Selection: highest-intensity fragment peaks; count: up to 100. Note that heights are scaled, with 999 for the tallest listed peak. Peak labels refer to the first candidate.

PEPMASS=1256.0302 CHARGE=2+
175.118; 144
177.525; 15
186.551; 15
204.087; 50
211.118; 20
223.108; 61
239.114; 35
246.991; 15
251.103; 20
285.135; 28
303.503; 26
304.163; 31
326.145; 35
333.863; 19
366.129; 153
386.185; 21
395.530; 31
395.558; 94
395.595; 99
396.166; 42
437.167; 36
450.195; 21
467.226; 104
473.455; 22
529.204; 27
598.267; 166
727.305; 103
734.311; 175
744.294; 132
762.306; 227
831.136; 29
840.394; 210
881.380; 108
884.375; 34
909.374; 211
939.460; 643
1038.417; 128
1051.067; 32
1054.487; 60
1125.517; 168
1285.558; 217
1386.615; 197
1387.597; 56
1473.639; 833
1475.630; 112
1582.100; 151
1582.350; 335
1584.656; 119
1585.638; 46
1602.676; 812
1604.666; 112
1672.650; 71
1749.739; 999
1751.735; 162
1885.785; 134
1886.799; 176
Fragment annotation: 175.12 (y1), 304.16 (y2), 467.23 (y3), 598.27 (y4), 727.31 (y5), 840.39 (y6), 939.46 (y7), 1054.49 (y8), 1125.52 (y9), 1285.56 (y10), 1386.62 (y11), 1473.64 (y12), 1602.68 (y13), 1749.74 (y14), 1886.80 (y15), 251.10 (b2), 366.13 (b3), 437.17 (b4), 762.31 (b7), 909.37 (b8), 1038.42 (b9), 450.20 (y3-17), 1584.66 (y13-18), 1585.64 (y13-17), 744.29 (b7-18), 223.11 (a2), 734.31 (a7), 881.38 (a8), 211.12 (internal TH-28), 239.11 (internal TH), 285.14 (internal HF), 326.15 (internal STH), 386.19 (internal THF)
Ranking: {"SYDASTHFESTC[Carbamidomethyl]ADVLEMYER": 0.99}
Mods: carbamidomethylation on C12
Chemical formula: C106H155N27O40S2
Calculated monoisotopic mass: 2510.0366 Da
Explained intensity: 79%
Cleavages seen: 18 of 20
Protein: Rab GDP dissociation inhibitor (G4VC25)
Residues: 408-428
Organism: Schistosoma mansoni
Stretches of unproven order: S1-Y2, S5-T6

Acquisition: Species sampled: Schistosoma mansoni. Experimental condition: material: esophageal fragment; time: adult, 45 days after mouse infection. Protease: trypsin.